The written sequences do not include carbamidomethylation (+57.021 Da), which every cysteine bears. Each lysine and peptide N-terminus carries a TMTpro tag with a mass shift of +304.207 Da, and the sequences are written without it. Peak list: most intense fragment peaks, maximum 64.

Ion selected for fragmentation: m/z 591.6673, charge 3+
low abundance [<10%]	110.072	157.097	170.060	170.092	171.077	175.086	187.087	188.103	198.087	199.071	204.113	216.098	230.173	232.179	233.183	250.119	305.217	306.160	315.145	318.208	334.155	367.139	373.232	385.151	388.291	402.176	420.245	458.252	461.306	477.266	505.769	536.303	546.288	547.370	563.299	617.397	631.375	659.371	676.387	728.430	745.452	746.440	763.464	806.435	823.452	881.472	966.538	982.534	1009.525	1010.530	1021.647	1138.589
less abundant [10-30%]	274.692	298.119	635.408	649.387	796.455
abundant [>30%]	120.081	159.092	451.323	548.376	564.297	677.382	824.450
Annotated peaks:
ion	m/z
imm F	120.081
imm W	159.092
QS-CO internal	188.103
QS-H2O internal	198.087
QS internal	216.098
y2^2	274.692
cleaved tag	305.217
FW-CO internal	306.160
WQ internal	315.145
y3^2	318.208
FW internal	334.155
y4-H2O^2	373.232
WQS internal	402.176
b1	420.245
y1	451.323
b2	477.266
a3	536.303
b3-H2O	546.288
y2	548.376
b3	564.297
y3-H2O	617.397
y3	635.408
a4	649.387
b4-H2O	659.371
b4	677.382
y4-H2O	745.452
y4-NH3	746.440
y4	763.464
a5	796.455
b5-H2O	806.435
b5	824.450
a6	982.534
b6	1010.530
b7	1138.589
Shortlist:
- DGSLFWQSPK [99%]
Mods: only the fixed ones
Elemental formula: C70[13C]14H127N15[15N]4O22
Calculated mass: 1771.9754 Da
Precursor mass error: +2.6 ppm
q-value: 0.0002
Source protein: Ubiquitin-like modifier-activating enzyme 6 (UBA6, A0AVT1)
Precursor neutral mass: 1771.980 Da
Residues the ladder does not order: none

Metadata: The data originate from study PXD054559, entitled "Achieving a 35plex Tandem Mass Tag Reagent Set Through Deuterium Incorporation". The sample was sourced from Homo sapiens. The sample: material: cells. Digest: trypsin. Fragmentation was done with HCD.